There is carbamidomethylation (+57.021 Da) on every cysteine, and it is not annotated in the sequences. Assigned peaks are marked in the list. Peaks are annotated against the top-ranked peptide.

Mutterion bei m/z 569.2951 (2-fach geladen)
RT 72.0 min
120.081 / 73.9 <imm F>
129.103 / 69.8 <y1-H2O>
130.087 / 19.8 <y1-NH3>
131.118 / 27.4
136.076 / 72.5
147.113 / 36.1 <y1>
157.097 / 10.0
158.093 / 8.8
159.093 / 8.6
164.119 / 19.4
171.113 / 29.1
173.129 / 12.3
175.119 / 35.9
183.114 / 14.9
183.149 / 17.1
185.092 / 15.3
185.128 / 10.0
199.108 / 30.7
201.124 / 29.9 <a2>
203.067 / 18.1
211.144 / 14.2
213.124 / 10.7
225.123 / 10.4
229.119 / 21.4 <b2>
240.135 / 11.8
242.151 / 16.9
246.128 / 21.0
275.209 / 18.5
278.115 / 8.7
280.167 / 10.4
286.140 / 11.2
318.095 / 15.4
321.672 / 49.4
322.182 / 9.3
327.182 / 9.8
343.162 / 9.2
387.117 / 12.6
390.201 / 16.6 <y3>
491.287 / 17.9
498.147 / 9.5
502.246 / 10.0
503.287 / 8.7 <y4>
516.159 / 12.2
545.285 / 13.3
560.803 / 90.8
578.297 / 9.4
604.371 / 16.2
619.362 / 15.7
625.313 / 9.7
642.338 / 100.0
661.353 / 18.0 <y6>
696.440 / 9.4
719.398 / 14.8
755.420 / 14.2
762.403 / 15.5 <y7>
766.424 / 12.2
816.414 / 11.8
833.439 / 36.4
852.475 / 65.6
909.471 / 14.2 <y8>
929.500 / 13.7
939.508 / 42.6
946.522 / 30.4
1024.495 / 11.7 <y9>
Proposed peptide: IDFTSAINEK, 0.99
PTMs: none
Molecular formula: C50H80N12O18
Error: +3.8 ppm
Matched intensity: 23%
Bond coverage: 7 of 9
Protein match: FGFR1 oncogene partner 2 homolog (101742062, A0A8R2LZE1)
Species: Bombyx mori
Probably mixed in: IQSDDSLLNDLSEKK, 3+, precursor 568.96. Ions: 242.151 -> b2, 275.209 -> y2, 491.287 -> y4, 604.371 -> y5, 719.398 -> y6, 833.439 -> y7, 946.522 -> y8

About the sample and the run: Material from Bombyx mori was analysed. Recorded for this sample: material: whole animal; time: pupa, day 3 post-pupation; stage: pupa. The digestion used trypsin. Instrument used: Orbitrap Exploris 480. Fragmentation used: HCD.